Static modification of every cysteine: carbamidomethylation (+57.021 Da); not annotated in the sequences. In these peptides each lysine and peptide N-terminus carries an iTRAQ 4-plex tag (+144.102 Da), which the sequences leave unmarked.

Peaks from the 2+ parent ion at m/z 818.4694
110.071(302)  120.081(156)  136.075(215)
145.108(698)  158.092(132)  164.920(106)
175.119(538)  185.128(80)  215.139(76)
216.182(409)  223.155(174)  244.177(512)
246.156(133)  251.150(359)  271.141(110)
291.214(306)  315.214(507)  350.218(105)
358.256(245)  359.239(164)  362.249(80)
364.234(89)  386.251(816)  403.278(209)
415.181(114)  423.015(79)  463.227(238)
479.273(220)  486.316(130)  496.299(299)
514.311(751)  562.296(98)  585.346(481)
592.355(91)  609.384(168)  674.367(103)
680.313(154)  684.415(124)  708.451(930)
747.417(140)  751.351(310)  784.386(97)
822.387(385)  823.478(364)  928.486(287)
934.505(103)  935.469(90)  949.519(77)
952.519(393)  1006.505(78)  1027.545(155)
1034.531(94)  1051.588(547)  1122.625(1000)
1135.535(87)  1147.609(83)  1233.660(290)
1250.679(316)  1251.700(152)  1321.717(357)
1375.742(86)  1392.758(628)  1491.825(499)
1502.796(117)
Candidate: VAAQAVEDVLHIAR
Reliability: 99%
Other candidates: none
Elemental formula: C69[13C]3H122N21[15N]O21; Precursor mass error: +1.0 ppm; Precursor neutral mass: 1634.924 Da; Residues whose order the peaks leave open: none
Identified fragments: immonium H at 110.071; whole tag at 145.108; y1-NH3 at 158.092; y1 at 175.119; int(IA) at 185.128; a1 at 216.182; int(LH-CO) at 223.155; b1 at 244.177; y2 at 246.156; int(LH) at 251.150; int(AAQ) at 271.141; b2 at 315.214; int(VLH) at 350.218; a3 at 358.256; y3 at 359.239; int(LHI) at 364.234; b3 at 386.251; int(AVED) at 415.181; y4-NH3 at 479.273; a4 at 486.316; y4 at 496.299; b4 at 514.311; b5 at 585.346; y5-NH3 at 592.355; y5 at 609.384; b6 at 684.415; y6 at 708.451; y7 at 823.478; b8 at 928.486; y8-H2O at 934.505; y8 at 952.519; b9 at 1027.545; y9 at 1051.588; y10 at 1122.625; y11-NH3 at 1233.660; y11 at 1250.679; y12 at 1321.717; y13-NH3 at 1375.742; y13 at 1392.758

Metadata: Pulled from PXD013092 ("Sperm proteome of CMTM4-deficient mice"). Sample: Mus musculus. Recorded for this sample: material: sperm; itraq mix: Cmtm4 knockout and wild type. Protein cleavage by trypsin. MS used: Q Exactive.